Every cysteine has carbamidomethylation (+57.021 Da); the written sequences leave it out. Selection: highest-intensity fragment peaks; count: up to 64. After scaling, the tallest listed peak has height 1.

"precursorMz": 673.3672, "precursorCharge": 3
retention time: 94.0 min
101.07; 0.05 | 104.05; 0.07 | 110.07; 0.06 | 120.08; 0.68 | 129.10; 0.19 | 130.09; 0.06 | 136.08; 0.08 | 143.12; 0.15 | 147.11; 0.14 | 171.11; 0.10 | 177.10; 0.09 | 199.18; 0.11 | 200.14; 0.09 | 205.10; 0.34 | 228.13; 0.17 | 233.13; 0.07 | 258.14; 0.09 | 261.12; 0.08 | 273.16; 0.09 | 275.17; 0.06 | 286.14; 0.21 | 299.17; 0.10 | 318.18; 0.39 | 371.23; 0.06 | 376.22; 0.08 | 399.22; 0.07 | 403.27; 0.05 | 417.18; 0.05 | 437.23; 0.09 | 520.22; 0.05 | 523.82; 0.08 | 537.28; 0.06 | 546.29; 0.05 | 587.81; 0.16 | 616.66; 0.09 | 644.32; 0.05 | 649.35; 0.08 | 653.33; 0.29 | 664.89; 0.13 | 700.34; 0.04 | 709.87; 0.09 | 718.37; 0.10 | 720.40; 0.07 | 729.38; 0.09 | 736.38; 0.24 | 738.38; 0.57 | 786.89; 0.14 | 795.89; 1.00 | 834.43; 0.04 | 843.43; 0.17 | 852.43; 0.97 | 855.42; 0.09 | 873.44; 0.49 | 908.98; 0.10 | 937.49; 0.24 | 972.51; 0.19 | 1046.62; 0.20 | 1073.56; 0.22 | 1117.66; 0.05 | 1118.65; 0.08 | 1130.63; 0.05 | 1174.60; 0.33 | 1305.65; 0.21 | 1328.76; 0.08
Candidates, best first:
1. VAPYMQPLFDNLNVIKR (confidence 0.55)
2. VVYLEDEEIAVIRRGEK (confidence 0.15)
3. anything else (confidence 0.30)
The fragments do not clearly separate these candidates.
Precursor neutral mass: 2017.080 Da
Assignments, assuming the first:
101.07; 0.05 "immonium Q" | 104.05; 0.07 "immonium M" | 110.07; 0.06 "unknown" | 120.08; 0.68 "immonium F" | 129.10; 0.19 "unknown" | 130.09; 0.06 "unknown" | 136.08; 0.08 "immonium Y" | 143.12; 0.15 "a2" | 147.11; 0.14 "unknown" | 171.11; 0.10 "b2" | 177.10; 0.09 "unknown" | 199.18; 0.11 "unknown" | 200.14; 0.09 "y3-NH3(2+)" | 205.10; 0.34 "unknown" | 228.13; 0.17 "unknown" | 233.13; 0.07 "unknown" | 258.14; 0.09 "unknown" | 261.12; 0.08 "unknown" | 273.16; 0.09 "unknown" | 275.17; 0.06 "unknown" | 286.14; 0.21 "unknown" | 299.17; 0.10 "unknown" | 318.18; 0.39 "unknown" | 371.23; 0.06 "unknown" | 376.22; 0.08 "unknown" | 399.22; 0.07 "unknown" | 403.27; 0.05 "unknown" | 417.18; 0.05 "unknown" | 437.23; 0.09 "unknown" | 520.22; 0.05 "unknown" | 523.82; 0.08 "unknown" | 537.28; 0.06 "unknown" | 546.29; 0.05 "unknown" | 587.81; 0.16 "unknown" | 616.66; 0.09 "y15(3+)" | 644.32; 0.05 "unknown" | 649.35; 0.08 "unknown" | 653.33; 0.29 "unknown" | 664.89; 0.13 "y11(2+)" | 700.34; 0.04 "unknown" | 709.87; 0.09 "unknown" | 718.37; 0.10 "unknown" | 720.40; 0.07 "y12-NH3(2+)" | 729.38; 0.09 "unknown" | 736.38; 0.24 "unknown" | 738.38; 0.57 "unknown" | 786.89; 0.14 "unknown" | 795.89; 1.00 "unknown" | 834.43; 0.04 "unknown" | 843.43; 0.17 "unknown" | 852.43; 0.97 "unknown" | 855.42; 0.09 "unknown" | 873.44; 0.49 "unknown" | 908.98; 0.10 "unknown" | 937.49; 0.24 "unknown" | 972.51; 0.19 "unknown" | 1046.62; 0.20 "unknown" | 1073.56; 0.22 "unknown" | 1117.66; 0.05 "unknown" | 1118.65; 0.08 "y9" | 1130.63; 0.05 "unknown" | 1174.60; 0.33 "unknown" | 1305.65; 0.21 "unknown" | 1328.76; 0.08 "y11"
Another precursor seems to contribute: FGILDGLMTTVHSTTATQK [z=3] - 147.11 is y1, 205.10 is b2, 275.17 is y2, 318.18 is b3, 376.22 is y3, 546.29 is b5, 649.35 is y6, 736.38 is y7, 873.44 is y8, 972.51 is y9, 1073.56 is y10, 1174.60 is y11, 1305.65 is y12

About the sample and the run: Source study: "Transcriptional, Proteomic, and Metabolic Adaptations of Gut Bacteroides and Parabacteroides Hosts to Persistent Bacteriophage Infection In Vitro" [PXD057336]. Enzyme: trypsin. Spectra were acquired by HCD fragmentation; the instrument was Orbitrap Exploris 480.